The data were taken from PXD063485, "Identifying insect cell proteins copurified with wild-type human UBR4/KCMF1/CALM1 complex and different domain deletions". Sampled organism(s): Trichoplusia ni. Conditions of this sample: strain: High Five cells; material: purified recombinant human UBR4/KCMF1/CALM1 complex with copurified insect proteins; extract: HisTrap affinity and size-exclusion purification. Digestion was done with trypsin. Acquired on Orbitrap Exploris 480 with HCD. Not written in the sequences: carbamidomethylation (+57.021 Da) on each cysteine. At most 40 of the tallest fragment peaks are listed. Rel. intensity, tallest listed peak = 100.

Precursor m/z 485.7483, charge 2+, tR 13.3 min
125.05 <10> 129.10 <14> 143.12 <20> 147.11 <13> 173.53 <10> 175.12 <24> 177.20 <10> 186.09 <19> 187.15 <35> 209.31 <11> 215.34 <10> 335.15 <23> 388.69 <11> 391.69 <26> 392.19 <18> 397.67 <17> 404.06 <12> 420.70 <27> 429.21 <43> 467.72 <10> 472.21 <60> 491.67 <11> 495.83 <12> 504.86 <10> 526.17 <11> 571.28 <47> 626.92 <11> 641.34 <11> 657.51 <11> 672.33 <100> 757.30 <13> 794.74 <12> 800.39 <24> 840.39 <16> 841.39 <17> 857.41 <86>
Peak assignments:
| m/z | ion |
|---|---|
| 143.12 | a2 |
| 175.12 | y1 |
| 186.09 | int(GQ) |
| 335.15 | y2 |
| 391.69 | y6-H2O++ |
| 392.19 | y6-NH3++ |
| 420.70 | y7-NH3++ |
| 429.21 | y7++ |
| 472.21 | y3 |
| 571.28 | y4 |
| 672.33 | y5 |
| 800.39 | y6 |
| 840.39 | y7-NH3 |
| 841.39 | y7-NH3 13C |
| 857.41 | y7 |
Putative peptide: IGQTVHCR (confidence 99%)
Modified residues: only the fixed ones; Elemental formula: C39H67N15O12S; Precursor error: +0.6 ppm; Cleavages seen: 7 of 7; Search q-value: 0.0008; Protein: Transcription elongation factor SPT6 (LOC113502227, A0A7E5WFP0); Location: 1259-1266; Protein's organism: Trichoplusia ni; Neutral mass: 969.482 Da